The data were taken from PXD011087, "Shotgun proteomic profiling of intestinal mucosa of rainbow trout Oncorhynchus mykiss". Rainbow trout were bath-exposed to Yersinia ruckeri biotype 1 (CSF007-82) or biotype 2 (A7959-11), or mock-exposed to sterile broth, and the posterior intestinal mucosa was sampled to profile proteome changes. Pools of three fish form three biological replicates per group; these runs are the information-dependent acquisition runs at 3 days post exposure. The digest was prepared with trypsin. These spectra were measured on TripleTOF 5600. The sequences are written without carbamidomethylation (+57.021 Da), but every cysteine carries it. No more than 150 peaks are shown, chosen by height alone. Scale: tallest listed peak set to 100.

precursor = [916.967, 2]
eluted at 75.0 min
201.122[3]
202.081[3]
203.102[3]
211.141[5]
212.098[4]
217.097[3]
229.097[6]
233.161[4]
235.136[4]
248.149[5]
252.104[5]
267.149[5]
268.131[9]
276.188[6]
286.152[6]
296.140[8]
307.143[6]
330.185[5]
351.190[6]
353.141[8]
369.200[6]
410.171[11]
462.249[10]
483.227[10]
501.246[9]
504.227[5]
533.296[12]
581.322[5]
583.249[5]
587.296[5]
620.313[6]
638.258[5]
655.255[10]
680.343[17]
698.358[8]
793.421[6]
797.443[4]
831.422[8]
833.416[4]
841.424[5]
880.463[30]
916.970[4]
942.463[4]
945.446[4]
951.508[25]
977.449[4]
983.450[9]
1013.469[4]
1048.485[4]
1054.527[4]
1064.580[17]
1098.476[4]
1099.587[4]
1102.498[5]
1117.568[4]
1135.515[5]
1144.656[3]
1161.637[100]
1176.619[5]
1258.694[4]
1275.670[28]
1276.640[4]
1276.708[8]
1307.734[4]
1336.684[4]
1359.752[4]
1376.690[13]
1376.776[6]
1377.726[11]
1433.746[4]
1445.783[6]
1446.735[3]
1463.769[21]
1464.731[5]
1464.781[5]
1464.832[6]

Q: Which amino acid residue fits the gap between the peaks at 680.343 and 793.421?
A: The separation is 113.078, consistent with leucine or isoleucine (L/I) at residue mass 113.084.

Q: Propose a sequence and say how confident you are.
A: GNPTSTNPIASIFAWTR
Confidence: very strong, 99%

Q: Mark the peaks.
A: SI internal (201.122), PI internal (211.141), b4-NH3 (353.141), y3 (462.249), y10^2 (581.322), b7-NH3 (655.255), y5 (680.343), y6 (793.421), y15^2 (831.422), y7 (880.463), precursor^2 (916.970), y8 (951.508), y9 (1064.580), y10 (1161.637), y11 (1275.670), y13-NH3 (1446.735), y13 (1463.769), y13+i (1464.781)

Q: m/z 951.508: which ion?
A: The peak at m/z 951.508 is assigned to y8, which represents the last 8 residues (ASIFAWTR), charge 1+.